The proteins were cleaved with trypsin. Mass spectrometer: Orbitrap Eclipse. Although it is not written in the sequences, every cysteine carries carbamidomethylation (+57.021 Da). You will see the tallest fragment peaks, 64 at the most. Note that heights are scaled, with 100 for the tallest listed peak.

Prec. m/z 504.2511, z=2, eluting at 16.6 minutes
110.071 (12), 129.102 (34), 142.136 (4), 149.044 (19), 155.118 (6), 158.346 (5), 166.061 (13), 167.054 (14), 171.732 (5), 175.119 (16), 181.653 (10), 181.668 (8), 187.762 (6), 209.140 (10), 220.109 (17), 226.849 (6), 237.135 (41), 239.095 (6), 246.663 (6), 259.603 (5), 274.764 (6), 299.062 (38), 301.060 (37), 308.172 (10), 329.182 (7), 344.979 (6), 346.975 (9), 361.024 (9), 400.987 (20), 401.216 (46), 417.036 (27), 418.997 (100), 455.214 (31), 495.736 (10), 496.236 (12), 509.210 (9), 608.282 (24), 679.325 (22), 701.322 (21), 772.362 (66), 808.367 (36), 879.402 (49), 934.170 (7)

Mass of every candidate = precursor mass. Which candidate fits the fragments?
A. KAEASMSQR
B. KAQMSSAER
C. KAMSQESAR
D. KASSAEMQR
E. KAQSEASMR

Best fit: A

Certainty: 0.99
Assignments: 175.119 is y1, 329.182 is b3, 495.736 is precursor-NH3^2, 496.236 is precursor-NH3^2 iso1, 608.282 is y5, 679.325 is y6, 808.367 is y7, 879.402 is y8